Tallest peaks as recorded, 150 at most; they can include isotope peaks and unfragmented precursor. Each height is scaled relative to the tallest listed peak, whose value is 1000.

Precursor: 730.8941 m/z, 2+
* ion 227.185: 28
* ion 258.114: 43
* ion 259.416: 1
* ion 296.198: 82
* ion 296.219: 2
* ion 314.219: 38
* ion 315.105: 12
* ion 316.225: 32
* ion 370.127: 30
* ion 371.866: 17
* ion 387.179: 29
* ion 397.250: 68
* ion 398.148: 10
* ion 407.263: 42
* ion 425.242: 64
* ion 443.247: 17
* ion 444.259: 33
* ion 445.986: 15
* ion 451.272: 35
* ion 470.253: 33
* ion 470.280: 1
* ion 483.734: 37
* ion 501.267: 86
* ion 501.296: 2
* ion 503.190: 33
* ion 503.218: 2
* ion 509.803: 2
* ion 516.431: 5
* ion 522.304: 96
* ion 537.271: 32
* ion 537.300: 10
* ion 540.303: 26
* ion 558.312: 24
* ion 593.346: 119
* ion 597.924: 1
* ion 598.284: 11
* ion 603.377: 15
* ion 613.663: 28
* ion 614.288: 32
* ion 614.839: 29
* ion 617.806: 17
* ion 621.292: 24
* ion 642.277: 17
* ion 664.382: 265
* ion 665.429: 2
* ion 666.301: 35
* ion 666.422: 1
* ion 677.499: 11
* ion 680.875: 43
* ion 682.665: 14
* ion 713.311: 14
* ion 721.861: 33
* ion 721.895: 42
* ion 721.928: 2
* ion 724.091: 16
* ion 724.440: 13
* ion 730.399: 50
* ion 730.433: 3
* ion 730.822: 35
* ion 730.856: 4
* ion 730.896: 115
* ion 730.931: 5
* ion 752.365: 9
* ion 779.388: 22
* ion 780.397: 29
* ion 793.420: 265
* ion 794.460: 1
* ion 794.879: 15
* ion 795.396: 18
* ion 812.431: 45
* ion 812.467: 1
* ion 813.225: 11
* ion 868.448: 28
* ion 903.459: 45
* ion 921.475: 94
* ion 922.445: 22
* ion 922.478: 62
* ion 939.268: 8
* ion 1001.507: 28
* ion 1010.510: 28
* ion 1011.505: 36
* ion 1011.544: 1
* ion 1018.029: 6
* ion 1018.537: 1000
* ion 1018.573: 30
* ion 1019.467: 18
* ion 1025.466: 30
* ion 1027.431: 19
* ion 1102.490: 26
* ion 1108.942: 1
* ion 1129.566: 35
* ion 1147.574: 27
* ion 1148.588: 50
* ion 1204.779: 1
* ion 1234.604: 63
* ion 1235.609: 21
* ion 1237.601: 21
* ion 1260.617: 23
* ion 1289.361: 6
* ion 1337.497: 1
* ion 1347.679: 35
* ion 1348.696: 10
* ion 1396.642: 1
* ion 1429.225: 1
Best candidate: unassigned
Precursor neutral mass: 1459.774 Da

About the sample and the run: Proteolytic enzyme: trypsin.